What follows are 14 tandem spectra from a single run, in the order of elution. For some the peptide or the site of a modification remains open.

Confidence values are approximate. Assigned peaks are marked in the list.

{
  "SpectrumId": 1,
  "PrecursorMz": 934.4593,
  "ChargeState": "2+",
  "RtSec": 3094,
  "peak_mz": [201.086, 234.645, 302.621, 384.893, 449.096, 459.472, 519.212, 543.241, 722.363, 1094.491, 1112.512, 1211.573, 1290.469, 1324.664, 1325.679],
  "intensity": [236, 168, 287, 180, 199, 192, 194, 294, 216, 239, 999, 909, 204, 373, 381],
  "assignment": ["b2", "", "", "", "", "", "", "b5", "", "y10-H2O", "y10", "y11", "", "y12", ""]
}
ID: AEENVIVGNTC[Carbamidomethyl]LYGATR picked at isotope +1
ID confidence: 90%
Chemical formula: C78H127N23O28S
Calculated mass: 1865.8942 Da

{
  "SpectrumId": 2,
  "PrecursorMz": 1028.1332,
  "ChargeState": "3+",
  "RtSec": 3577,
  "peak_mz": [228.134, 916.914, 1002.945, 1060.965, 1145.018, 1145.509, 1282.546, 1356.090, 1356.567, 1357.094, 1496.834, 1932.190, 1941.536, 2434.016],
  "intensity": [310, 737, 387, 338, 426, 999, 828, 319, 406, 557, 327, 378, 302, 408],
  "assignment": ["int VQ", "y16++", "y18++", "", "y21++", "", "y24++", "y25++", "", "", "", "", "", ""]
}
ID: AAVQFGSMGLNGDAADVDIDENREEAETR picked at isotope +2
ID confidence: 50%

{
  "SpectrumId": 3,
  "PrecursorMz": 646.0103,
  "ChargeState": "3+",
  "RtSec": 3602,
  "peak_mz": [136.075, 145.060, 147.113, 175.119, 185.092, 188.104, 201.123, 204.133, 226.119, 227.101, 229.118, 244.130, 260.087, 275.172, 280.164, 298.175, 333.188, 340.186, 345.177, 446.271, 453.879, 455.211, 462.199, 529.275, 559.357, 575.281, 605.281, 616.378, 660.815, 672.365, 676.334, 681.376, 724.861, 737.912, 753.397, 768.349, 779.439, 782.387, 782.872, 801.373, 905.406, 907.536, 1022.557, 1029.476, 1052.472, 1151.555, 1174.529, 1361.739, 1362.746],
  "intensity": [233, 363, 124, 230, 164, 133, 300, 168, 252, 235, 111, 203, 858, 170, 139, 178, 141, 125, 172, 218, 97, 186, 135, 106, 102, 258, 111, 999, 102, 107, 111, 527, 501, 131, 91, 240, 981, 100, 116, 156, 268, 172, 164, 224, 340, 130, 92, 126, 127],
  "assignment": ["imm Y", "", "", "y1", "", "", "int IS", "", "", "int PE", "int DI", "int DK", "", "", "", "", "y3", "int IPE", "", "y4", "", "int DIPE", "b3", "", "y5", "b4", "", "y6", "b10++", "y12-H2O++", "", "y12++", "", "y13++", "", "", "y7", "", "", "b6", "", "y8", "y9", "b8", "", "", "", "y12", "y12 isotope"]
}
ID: KW[Dioxidation]DIPELDKYGIISAR
ID confidence: 85%
Chemical formula: C88H138N22O27
Calculated mass: 1935.0102 Da

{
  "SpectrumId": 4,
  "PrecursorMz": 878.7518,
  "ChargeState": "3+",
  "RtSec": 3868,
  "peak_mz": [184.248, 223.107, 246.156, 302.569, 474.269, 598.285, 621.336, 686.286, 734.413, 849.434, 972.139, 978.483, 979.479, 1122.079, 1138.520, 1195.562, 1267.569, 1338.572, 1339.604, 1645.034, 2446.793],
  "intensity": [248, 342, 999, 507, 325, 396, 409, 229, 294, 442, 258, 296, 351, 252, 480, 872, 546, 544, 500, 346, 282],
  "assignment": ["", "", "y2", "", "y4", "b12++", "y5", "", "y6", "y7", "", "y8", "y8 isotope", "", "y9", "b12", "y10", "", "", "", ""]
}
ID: VNGRPGGIEEADVAEC[Carbamidomethyl]EDLFLDAR picked at isotope +2
ID confidence: 90%
Chemical formula: C110H174N32O41S
Calculated mass: 2631.2235 Da

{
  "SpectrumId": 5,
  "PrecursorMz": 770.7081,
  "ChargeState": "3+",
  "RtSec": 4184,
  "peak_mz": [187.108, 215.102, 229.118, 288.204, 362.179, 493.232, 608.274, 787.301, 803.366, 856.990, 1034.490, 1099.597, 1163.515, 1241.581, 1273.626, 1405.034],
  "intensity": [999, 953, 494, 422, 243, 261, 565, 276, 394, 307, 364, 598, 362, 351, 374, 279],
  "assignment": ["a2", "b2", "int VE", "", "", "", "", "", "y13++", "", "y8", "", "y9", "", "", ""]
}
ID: DVVEFLNWAAEPEM[Oxidation]DDRKK picked at isotope +2
ID confidence: 60%

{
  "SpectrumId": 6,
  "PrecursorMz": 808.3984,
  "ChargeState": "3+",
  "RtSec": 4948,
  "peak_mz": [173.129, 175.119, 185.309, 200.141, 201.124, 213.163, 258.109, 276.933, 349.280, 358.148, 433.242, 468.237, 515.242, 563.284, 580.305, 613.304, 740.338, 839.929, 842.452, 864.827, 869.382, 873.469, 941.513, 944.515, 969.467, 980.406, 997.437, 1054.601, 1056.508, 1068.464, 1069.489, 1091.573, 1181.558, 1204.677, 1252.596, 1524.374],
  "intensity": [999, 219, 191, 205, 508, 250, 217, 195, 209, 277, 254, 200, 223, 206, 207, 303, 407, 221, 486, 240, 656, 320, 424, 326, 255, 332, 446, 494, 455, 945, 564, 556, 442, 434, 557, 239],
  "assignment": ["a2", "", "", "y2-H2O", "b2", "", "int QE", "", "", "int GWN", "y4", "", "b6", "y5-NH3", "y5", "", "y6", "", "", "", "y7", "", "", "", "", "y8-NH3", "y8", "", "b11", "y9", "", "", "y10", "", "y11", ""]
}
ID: TVGDAALAGWNLALAQEC[Carbamidomethyl]FTNAK picked at isotope +2
ID confidence: 85%
Alternative assignments: TVGDAALAGWN[Deamidated]LALAQEC[Carbamidomethyl]FTNAK picked at isotope +1, 15%
Chemical formula: C106H165N29O34S
Calculated mass: 2420.1794 Da

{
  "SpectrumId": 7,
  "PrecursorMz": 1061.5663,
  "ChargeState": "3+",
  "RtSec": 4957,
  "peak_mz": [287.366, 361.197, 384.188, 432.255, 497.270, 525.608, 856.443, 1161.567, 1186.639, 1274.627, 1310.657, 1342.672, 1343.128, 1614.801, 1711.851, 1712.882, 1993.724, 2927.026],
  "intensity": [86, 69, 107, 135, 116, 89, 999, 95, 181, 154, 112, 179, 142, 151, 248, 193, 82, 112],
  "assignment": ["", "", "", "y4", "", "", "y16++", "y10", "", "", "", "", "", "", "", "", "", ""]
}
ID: GTVIIVATEGSTIDIPPGSVLENC[Carbamidomethyl]VVQGSLR picked at isotope +1
ID confidence: 60%

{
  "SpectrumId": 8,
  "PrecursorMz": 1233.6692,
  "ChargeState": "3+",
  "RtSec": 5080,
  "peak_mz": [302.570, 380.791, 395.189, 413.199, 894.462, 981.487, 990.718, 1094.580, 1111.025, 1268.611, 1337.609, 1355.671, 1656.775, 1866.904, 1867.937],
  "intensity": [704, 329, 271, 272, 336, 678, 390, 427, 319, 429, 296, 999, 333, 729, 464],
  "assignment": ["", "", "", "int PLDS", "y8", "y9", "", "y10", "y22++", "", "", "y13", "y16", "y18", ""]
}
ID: LQKPVLVIAITDGQPAGEPLDSVSSSISYAVSEVAR picked at isotope +2
ID confidence: 60%

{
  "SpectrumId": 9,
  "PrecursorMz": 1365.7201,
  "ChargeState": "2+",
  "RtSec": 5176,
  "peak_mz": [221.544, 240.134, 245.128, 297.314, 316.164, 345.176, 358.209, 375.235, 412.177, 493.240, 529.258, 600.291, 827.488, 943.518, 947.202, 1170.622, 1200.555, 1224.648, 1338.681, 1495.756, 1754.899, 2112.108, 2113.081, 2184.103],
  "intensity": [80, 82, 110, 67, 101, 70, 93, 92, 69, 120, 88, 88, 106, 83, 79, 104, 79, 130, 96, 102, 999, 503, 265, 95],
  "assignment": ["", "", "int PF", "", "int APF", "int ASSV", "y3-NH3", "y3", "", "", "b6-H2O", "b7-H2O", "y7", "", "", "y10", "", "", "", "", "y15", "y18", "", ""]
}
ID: TTASSVAPFIPNMLEIDDEPLITVR picked at isotope +1
ID confidence: 60%

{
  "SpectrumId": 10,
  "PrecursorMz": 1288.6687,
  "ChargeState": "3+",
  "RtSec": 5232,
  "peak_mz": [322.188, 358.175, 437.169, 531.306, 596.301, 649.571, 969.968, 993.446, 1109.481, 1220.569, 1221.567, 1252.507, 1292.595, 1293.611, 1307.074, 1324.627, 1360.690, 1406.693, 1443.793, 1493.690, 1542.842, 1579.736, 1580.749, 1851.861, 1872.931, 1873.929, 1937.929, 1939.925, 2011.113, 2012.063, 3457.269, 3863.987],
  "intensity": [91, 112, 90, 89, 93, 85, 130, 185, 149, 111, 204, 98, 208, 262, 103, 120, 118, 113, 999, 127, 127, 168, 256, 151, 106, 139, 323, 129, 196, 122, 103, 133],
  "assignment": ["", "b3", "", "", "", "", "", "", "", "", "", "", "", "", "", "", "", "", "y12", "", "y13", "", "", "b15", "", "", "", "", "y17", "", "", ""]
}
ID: KNDFEFDIQDATKLWPEELVPIQYIGQLELNR picked at isotope +2
ID confidence: 60%

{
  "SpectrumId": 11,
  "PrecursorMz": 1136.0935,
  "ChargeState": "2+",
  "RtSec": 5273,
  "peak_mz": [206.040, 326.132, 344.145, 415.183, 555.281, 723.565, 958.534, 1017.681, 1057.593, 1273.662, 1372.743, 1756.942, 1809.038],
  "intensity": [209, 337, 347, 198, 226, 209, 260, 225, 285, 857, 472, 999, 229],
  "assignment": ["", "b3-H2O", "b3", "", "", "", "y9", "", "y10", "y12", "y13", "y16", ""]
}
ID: EVDVAPTWVSEVTAELGAQLR picked at isotope +1
ID confidence: 90%
Chemical formula: C100H160N26O34
Calculated mass: 2269.1590 Da

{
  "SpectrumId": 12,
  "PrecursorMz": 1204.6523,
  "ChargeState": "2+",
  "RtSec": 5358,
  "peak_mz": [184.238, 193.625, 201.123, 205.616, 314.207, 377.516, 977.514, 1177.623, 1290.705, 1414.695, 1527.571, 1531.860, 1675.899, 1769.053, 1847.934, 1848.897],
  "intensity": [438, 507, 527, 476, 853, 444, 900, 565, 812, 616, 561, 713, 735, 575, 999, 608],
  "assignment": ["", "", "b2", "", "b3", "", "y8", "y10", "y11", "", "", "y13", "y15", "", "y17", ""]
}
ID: TVLFVGDGSLQLTVQELSTMIR picked at isotope +1
ID confidence: 90%
Chemical formula: C106H179N27O34S
Calculated mass: 2406.2828 Da

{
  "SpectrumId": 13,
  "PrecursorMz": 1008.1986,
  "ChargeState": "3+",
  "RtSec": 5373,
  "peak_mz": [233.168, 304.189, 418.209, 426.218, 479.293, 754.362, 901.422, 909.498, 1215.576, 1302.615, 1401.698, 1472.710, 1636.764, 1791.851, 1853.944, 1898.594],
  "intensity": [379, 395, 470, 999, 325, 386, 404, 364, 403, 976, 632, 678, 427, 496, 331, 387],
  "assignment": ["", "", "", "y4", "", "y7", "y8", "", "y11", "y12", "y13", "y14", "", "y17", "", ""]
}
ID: AGM[Oxidation]GLATLLLTGLGVYAVSNSLFNVDGGHR picked at isotope +3
ID confidence: 90%
Chemical formula: C133H215N37O41S
Calculated mass: 3018.5597 Da

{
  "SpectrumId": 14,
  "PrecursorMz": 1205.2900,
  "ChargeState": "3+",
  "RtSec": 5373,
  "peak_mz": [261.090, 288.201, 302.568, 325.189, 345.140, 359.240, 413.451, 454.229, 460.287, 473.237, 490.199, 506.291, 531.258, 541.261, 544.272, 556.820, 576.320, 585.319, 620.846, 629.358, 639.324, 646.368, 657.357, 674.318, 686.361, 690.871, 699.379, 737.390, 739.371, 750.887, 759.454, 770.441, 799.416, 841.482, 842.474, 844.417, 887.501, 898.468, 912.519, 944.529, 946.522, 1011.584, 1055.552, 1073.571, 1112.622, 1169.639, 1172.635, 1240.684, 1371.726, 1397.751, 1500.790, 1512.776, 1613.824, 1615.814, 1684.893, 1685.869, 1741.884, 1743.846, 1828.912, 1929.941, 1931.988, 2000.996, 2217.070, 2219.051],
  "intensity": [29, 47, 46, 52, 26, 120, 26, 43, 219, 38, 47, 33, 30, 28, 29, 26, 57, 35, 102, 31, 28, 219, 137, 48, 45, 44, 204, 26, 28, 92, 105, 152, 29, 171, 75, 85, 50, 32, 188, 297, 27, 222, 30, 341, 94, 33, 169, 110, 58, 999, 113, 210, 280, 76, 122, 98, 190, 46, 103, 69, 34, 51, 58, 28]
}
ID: no confident match

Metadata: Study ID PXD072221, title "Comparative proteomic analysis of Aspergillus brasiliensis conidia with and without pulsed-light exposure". The analysed material came from Aspergillus brasiliensis CBS 101740. Peptides were produced with trypsin as the protease. Spectrometer: Q Exactive HF.